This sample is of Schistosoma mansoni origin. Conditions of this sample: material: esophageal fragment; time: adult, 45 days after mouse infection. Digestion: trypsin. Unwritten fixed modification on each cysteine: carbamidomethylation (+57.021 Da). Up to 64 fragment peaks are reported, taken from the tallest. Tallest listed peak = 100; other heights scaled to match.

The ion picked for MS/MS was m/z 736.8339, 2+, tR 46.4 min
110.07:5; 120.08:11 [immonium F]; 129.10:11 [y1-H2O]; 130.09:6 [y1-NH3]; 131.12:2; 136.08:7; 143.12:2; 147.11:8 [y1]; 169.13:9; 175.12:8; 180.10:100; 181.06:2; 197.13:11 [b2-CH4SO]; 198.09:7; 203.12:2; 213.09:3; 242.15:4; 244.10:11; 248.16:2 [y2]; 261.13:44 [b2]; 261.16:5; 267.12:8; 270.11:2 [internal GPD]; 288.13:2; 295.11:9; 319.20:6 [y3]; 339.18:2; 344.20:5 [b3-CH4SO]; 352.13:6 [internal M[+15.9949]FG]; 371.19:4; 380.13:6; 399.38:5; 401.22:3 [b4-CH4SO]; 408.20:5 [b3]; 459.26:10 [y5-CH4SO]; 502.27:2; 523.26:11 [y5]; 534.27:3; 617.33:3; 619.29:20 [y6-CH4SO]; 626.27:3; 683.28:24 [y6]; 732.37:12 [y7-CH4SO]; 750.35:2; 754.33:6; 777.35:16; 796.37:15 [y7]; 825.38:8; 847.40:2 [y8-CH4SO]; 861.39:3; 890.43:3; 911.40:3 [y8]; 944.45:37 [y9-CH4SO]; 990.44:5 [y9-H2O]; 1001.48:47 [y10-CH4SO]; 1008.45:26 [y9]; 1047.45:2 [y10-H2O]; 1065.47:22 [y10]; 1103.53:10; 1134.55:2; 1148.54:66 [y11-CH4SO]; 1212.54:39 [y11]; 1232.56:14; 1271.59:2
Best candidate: IM[+15.9949]FGPDICGM[+15.9949]ATK
Estimated confidence: confident
Modifications: oxidation on M2 and oxidation on M10 | Molecular formula: C62H101N15O20S3 | Monoisotopic mass: 1471.6509 Da | Precursor mass error: +1.6 ppm | Bond coverage: 10 of 12 | Measured neutral mass: 1471.653 Da